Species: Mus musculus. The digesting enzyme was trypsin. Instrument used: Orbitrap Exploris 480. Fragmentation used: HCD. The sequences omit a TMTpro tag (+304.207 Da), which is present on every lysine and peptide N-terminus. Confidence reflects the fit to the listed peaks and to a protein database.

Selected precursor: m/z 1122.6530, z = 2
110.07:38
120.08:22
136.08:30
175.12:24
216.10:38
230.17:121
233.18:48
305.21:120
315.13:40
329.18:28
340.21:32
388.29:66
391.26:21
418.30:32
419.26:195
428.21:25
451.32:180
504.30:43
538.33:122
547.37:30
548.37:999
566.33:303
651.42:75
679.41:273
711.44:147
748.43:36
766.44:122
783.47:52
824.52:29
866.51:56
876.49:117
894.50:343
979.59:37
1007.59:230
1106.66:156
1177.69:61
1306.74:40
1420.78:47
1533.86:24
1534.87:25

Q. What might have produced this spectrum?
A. NFISQIVAENLYPK - 99%

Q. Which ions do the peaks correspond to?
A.
451.32	y1
548.37	y2
711.44	y3
824.52	y4
419.26	b1
566.33	b2
679.41	b3
766.44	b4
894.50	b5
1007.59	b6
1106.66	b7
1177.69	b8
1306.74	b9
1420.78	b10
1533.86	b11
748.43	b4-H2O
876.49	b5-H2O
391.26	a1
538.33	a2
651.42	a3
866.51	a5
979.59	a6
216.10	internal-SQ
315.13	internal-AEN
329.18	internal-ISQ
428.21	internal-AENL
120.08	imm. F
136.08	imm. Y
305.21	tag ion
1534.87	b11 isotope

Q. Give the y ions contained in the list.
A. y1, y2, y3 and y4.

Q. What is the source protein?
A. Torsin-1B (Tor1b, Q9ER41), residues 116 to 129.

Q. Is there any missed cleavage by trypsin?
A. None.

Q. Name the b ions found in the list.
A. b1, b2, b3, b4, b5, b6, b7, b8, b9, b10 and b11.